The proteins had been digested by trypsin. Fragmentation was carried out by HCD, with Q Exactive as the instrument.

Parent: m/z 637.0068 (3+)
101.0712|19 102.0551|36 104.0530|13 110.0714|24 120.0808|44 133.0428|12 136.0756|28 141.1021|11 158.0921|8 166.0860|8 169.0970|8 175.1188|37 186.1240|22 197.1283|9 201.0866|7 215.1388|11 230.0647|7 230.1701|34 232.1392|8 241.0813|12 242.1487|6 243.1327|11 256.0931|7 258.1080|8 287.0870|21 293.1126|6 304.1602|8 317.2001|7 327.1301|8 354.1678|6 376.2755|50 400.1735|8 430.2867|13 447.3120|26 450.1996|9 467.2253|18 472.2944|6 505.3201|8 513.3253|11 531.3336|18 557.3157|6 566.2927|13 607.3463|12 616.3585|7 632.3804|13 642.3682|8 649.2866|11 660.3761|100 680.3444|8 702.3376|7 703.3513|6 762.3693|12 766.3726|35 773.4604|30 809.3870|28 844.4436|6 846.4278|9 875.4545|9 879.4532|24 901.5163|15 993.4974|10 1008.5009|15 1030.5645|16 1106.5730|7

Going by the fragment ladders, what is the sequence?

The precursor ion at m/z 637.0068 carries charge 3+, so its neutral mass is 1907.999 Da.

The y series goes from the C-terminus, and its starting value is water plus a proton (19.018):
y1 175.1188: +156.1010 = R
y2 304.1602: +129.0414 = E
y3 467.2253: +163.0651 = Y
y4 566.2927: +99.0674 = V
y6 766.3726: +200.0799 = a gap that may be A + E (this step gives no order)
y7 879.4532: +113.0806 = L/I
y8 1008.5009: +129.0477 = E
Last y ion to MH+: 900.50 = residues not identified by this step

From a start of one proton (1.007), the b ions read from the N-terminal end:
b1 317.2001: +316.1928 = S with the terminal +229.16
b2 430.2867: +113.0866 = L/I
b3 531.3336: +101.0469 = T
b4 660.3761: +129.0425 = E
b5 773.4604: +113.0843 = L/I
b6 901.5163: +128.0559 = Q
b7 1030.5645: +129.0482 = E

Combined: [TMT6plex]-SLTELQEL[200.0799 Da]VYER. These steps give only the mass of each gap. Leu and Ile weigh the same, so both are written L.

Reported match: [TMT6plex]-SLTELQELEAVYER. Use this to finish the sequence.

EA accounts for the 200.0799 gap (calc. 200.080).
Peptide mass: 1908.004 Da (calculated).

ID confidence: 90%
Peaks accounted for: 101.0712 imm. Q, 102.0551 imm. E, 136.0756 imm. Y, 158.0921 y(1)-NH3, 175.1188 y(1), 197.1283 internal-LT-H2O, 201.0866 internal-EA, 215.1388 internal-LT, 230.1701 tag ion, 242.1487 internal-LQ, 243.1327 internal-EL, 258.1080 internal-QE, 293.1126 internal-YE, 304.1602 y(2), 317.2001 b(1), 430.2867 b(2), 450.1996 y(3)-NH3, 467.2253 y(3), 513.3253 b(3)-H2O, 531.3336 b(3), 566.2927 y(4), 632.3804 a(4), 642.3682 b(4)-H2O, 660.3761 b(4), 766.3726 y(6), 773.4604 b(5), 879.4532 y(7), 901.5163 b(6), 1008.5009 y(8), 1030.5645 b(7)